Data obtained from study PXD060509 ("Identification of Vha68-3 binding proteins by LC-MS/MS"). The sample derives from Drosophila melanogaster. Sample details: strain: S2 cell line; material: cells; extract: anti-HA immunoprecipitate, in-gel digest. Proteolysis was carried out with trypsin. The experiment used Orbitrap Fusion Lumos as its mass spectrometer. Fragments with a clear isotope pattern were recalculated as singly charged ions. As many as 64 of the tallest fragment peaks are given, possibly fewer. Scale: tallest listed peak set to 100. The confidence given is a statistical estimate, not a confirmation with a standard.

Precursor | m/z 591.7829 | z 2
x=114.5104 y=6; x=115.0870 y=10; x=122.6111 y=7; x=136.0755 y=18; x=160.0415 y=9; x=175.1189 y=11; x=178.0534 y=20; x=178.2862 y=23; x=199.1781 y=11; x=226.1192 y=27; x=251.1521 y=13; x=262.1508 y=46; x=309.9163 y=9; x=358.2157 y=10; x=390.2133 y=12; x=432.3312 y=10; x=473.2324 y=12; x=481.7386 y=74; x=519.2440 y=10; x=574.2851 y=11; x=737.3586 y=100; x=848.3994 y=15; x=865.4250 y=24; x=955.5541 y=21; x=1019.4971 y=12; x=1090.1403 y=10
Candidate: YGPQFAEQSR
Est. probability: 0.99
Modified residues: none
Precursor mass error: +4.0 ppm
Share of listed intensity explained: 68%
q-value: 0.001
Protein match: IST1 homolog (Ist1, Q9VRY6)
Measured neutral mass: 1181.551 Da
Peak labels:
136.08: Imm-Y
175.12: y1
226.12: PQ internal
262.15: y2
390.21: y3
473.23: y8-NH3^2
481.74: y8^2
519.24: y4
737.36: y6
848.40: y7-NH3
865.43: y7
1019.50: y9